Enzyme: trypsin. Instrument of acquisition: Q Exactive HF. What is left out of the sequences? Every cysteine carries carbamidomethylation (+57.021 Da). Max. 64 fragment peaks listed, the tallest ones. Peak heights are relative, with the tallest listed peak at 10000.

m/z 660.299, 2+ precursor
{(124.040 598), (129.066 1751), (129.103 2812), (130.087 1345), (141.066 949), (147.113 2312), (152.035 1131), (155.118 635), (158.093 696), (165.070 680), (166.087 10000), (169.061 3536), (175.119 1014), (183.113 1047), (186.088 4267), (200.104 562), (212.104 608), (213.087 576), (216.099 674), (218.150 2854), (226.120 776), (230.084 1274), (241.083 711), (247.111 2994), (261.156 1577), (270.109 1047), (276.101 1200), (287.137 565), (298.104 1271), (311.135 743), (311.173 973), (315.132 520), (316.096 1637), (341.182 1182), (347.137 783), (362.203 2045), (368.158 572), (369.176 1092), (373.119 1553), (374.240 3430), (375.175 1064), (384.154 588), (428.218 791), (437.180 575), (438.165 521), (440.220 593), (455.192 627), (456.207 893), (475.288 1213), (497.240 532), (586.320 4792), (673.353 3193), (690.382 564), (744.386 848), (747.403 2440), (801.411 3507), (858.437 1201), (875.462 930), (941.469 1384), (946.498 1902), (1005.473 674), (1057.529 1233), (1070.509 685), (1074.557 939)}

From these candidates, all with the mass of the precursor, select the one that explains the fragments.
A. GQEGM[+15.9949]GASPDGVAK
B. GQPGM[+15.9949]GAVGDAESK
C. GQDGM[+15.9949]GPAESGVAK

A

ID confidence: high, 99%
Peak assignments: 129.10 -> y1-18 | 130.09 -> y1-17 | 147.11 -> y1 | 158.09 -> a2 | 169.06 -> b2-17 | 186.09 -> b2 | 216.10 -> GAS internal | 218.15 -> y2 | 270.11 -> PDG internal | 276.10 -> M[+15.9949]GA internal | 287.14 -> a3 | 298.10 -> b3-17 | 315.13 -> b3 | 369.18 -> PDGV internal | 374.24 -> y4 | 455.19 -> b5-64 | 586.32 -> y6 | 673.35 -> y7 | 744.39 -> y8 | 801.41 -> y9 | 941.47 -> y11-64 | 1005.47 -> y11 | 1070.51 -> y12-64
Likely interfering peptide: VM[+15.9949]QAQGSQLTNK (2+, m/z 660.83): 247.11 -> b2 | 261.16 -> y2 | 362.20 -> y3 | 475.29 -> y4 | 690.38 -> y6 | 747.40 -> y7 | 875.46 -> y8 | 946.50 -> y9 | 1074.56 -> y10